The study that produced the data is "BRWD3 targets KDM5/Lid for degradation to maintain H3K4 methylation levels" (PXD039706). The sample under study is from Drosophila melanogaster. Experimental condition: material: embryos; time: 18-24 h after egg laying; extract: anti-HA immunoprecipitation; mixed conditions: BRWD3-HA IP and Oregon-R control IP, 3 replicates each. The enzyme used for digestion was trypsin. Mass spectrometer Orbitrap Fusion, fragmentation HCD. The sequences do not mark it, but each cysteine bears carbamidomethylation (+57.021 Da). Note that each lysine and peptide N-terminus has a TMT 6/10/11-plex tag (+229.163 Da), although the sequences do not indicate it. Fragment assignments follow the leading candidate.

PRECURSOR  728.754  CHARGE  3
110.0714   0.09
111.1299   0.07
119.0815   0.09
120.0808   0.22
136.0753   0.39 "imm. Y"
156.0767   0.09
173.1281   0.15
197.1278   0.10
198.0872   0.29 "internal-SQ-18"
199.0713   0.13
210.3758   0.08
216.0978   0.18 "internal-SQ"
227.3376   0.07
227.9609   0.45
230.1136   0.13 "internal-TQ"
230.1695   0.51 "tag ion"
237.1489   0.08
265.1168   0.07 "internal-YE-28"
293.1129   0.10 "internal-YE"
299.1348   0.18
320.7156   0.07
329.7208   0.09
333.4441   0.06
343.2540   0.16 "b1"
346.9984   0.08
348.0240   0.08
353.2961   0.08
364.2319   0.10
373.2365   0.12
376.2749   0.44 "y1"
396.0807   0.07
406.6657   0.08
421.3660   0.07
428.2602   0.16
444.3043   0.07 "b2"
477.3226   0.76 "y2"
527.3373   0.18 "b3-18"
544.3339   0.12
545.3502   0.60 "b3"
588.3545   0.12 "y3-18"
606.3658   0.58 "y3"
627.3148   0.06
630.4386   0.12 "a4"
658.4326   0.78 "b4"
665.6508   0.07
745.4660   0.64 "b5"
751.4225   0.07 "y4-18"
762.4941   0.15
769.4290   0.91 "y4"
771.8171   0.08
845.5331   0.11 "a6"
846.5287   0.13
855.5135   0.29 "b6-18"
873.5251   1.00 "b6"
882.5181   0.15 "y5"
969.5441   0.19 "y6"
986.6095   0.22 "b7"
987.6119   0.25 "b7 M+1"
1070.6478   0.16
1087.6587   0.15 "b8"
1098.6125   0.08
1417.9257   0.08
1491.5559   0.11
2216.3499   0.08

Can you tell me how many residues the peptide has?
Peptide length = 15 residues.

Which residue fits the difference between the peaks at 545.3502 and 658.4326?
The distance between the peaks is 113.0824, which fits the residue mass of leucine or isoleucine (L/I), 113.0841.

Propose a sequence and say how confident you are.
LTTLSQITQSLYETK
Est. probability: 0.99

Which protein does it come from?
Serpin 4 (Spn42Da, Q7K8Y5), residues 283 to 297.

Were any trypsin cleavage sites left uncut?
Count: 0.

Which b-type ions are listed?
b1, b2, b3, b4, b5, b6, b7 and b8.

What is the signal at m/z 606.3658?
m/z 606.3658 is labelled y3, which refers to the last 3 residues (ETK), charge 1+.